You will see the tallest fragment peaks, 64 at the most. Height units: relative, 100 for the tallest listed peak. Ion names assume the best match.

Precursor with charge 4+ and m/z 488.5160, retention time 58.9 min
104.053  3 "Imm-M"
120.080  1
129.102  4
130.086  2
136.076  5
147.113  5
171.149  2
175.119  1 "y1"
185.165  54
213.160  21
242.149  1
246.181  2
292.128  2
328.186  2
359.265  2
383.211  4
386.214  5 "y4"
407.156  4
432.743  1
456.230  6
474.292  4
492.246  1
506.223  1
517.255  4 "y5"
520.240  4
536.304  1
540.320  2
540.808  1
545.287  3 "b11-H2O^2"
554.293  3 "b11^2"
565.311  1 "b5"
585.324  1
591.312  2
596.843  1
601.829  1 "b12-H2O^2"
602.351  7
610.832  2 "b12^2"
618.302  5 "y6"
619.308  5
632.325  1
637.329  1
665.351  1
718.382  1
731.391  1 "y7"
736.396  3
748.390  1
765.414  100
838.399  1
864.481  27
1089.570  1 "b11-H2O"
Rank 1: LKDAHPGSTVTILTMGPGR
Est. probability: 90%
Modified residues: none
Elemental formula: C84H143N25O26S
Share of listed intensity explained: 10%
Cleavages seen: 7 of 18
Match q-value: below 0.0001

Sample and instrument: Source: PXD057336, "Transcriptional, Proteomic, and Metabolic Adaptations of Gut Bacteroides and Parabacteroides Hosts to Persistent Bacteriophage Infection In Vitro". Peptides were produced with trypsin as the protease. Spectra were acquired by HCD fragmentation; the instrument was Orbitrap Exploris 480.